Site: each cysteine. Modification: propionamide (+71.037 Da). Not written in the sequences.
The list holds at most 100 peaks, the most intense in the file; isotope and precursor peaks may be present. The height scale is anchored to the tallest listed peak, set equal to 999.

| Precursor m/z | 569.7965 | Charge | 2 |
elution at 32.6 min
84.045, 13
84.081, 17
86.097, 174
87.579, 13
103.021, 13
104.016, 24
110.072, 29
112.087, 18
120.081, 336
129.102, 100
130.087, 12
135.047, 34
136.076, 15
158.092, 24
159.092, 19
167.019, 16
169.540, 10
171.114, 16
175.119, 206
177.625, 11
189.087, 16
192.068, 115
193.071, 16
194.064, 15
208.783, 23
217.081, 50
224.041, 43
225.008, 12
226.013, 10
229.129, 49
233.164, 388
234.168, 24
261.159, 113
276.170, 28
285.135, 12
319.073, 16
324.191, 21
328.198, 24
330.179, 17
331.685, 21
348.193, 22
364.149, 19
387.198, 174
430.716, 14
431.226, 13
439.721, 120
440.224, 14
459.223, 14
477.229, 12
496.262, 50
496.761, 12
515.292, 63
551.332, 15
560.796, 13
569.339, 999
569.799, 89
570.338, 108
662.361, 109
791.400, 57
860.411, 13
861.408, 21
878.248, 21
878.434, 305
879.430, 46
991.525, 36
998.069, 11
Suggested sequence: FLSEFKPDR [very high]
Mods: none
Formula: C53H79N13O15
Precursor error: -3.0 ppm
Explained intensity: 59%
Bonds covered: 7 of 8
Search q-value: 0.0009
Protein: Rho GTPase-activating protein 36 (Arhgap36, B1AUC7)
Residues: 64-72
Species: Mus musculus
Specificity: one end was not made by the enzyme
What each peak is:
233.164	a2
120.081	imm. F
878.434	y7
175.119	y1
387.198	y3
86.097	imm. L/I
439.721	y7(2+)
261.159	b2
662.361	y5
569.799	precursor(2+)
515.292	y4
791.400	y6
496.262	y8(2+)
217.081	int SE
879.430	y7 M+1
991.525	y8
276.170	int FK
158.092	y1-NH3
234.168	a2 M+1
348.193	b3
331.685	y5(2+)
861.408	y7-NH3
364.149	int SEF
112.087	imm. R-NH3
84.081	imm. K-NH3
330.179	b3-H2O
189.087	int SE-CO
440.224	y7(2+) M+1
430.716	y7-H2O(2+)
459.223	b4-H2O
560.796	precursor-H2O(2+)
84.045	imm. E-H2O
477.229	b4
496.761	y8(2+) M+1

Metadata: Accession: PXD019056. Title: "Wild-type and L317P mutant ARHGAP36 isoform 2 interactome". The sample was prepared from Mus musculus. Digestion of the proteins employed trypsin.